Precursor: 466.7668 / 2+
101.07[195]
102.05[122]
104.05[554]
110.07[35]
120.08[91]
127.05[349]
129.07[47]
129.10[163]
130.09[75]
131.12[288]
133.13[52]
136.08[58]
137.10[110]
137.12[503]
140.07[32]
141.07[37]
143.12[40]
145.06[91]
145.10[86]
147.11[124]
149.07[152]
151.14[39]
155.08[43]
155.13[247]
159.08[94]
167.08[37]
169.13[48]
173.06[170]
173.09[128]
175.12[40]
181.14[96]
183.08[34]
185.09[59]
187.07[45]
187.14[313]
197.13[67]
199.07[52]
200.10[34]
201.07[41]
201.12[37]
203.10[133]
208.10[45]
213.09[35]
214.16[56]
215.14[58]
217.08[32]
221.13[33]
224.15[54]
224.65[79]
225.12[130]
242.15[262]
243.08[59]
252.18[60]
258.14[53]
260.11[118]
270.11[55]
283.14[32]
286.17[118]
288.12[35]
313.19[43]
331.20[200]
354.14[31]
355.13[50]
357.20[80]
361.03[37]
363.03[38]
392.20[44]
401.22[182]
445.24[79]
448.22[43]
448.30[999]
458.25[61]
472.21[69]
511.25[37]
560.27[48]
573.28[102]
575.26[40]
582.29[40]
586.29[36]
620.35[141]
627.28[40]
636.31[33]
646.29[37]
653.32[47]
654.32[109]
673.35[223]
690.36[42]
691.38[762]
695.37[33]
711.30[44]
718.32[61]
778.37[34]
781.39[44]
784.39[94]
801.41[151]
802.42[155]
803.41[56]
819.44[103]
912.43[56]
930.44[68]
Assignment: IQAGDPVAR[+6.0201]
Est. probability: 99%
Modifications: a heavy SILAC label on R9 | Formula: C33[13C]6H67N13O13 | Monoisotopic mass: 931.5183 Da | Precursor error: +0.8 ppm | Matched intensity: 31% | Cleavages seen: 7 of 8 | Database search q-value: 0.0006 | Taxon: Homo sapiens | Stretches of unproven order: G4-D5
Peaks accounted for: immonium Q at 101.07, y1 at 181.14, a2 at 214.16, y4^2+ at 224.65, b2-NH3 at 225.12, b2 at 242.15, y2 at 252.18, internal GDP at 270.11, b3 at 313.19, y8-H2O^2+ at 401.22, y4 at 448.30, precursor-NH3^2+ at 458.25, b6 at 582.29, y6 at 620.35, y7 at 691.38, y8-NH3 at 802.42, y8 at 819.44

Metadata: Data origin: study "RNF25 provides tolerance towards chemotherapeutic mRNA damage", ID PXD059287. The specimen is from Homo sapiens. Proteins were subjected to digestion with trypsin. Fragmentation: HCD; instrument: Q Exactive Plus.